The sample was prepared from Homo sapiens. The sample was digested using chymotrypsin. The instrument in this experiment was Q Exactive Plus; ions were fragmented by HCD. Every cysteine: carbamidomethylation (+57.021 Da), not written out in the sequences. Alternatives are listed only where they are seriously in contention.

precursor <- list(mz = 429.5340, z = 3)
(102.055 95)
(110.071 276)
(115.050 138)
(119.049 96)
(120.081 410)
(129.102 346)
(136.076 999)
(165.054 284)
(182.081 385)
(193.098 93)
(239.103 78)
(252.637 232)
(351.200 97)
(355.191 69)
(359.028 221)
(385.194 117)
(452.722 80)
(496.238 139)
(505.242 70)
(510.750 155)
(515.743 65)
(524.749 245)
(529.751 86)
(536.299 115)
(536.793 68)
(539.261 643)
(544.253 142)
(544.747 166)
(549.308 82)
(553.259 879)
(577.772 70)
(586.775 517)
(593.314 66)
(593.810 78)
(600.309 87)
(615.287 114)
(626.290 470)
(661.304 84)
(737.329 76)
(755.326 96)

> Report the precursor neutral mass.
1285.580 Da, the result of (m/z minus 1.00728) times 3.

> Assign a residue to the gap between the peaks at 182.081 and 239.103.
The match is glycine (G): gap 57.022, residue mass 57.021.

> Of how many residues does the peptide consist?
Its length is 12 residues.

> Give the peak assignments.
  182.081 y1
  239.103 y2
  539.261 y5
  626.290 y6
  755.326 y7
  529.751 y9^2
  586.775 y10^2
  615.287 y11^2
  115.050 b2
  385.194 b4
  193.098 b4^2
  661.304 b6
  452.722 b8^2
  496.238 b9^2
  524.749 b10^2
  553.259 b11^2
  737.329 y7-H2O
  577.772 y10-H2O^2
  515.743 b10-H2O^2
  544.253 b11-H2O^2
  544.747 b11-NH3^2
  102.055 immonium E
  120.081 immonium F
  136.076 immonium Y

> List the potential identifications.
{"GGNRFESRSGGY": "99%"}

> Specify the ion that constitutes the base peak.
Ion immonium Y is the peak at m/z 136.076: the immonium ion of tyrosine.

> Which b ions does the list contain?
b2, b4, b6, b8, b9, b10 and b11.